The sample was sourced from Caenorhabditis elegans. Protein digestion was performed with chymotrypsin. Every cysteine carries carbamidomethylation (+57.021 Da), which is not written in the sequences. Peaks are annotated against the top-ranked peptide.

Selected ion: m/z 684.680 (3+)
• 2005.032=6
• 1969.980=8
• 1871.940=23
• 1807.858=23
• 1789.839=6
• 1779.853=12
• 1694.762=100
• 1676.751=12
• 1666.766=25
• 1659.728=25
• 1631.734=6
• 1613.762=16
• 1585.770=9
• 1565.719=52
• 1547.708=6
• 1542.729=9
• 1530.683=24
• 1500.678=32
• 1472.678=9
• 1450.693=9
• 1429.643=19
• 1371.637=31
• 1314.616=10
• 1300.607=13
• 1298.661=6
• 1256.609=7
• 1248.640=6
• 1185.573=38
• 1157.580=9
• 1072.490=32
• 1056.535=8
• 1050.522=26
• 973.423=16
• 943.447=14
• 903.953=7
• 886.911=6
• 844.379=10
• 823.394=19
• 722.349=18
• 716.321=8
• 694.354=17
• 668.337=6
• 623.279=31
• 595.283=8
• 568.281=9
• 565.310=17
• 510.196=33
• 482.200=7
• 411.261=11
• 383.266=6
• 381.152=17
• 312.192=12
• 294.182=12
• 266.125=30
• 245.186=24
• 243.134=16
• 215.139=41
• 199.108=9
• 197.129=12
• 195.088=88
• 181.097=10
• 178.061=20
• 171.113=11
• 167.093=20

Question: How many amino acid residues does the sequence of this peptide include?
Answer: Its length is 18 residues.

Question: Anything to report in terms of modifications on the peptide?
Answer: None to report.

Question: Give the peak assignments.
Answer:
- y2 +IL, 245.186
- b2 +GH, 195.088
- b3 +A, 266.125
- b4 +D, 381.152
- b5 +E, 510.196
- b6 +I, 623.279
- b7 +V, 722.349
- b10^2 +QER, 568.281
- b11 +I, 1248.640
- b12^2 +S, 668.337
- b13 +D, 1450.693
- b14 +D, 1565.719
- b15 +E, 1694.762
- b16 +L, 1807.858
- b14-18, 1547.708
- b15-18, 1676.751
- b16-18, 1789.839
- a2, 167.093
- a5, 482.200
- a6, 595.283
- a7, 694.354
- a15, 1666.766
- a16, 1779.853
- internal-EI-28, 215.139
- internal-EI, 243.134

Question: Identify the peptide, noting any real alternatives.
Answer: GHADEIVQERISDDELIL
Match probability: 0.99

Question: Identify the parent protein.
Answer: T-complex protein 1 subunit alpha (cct-1, P41988), residues 349 to 366.

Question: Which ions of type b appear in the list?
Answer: b2, b3, b4, b5, b6, b7, b10, b11, b12, b13, b14, b15 and b16.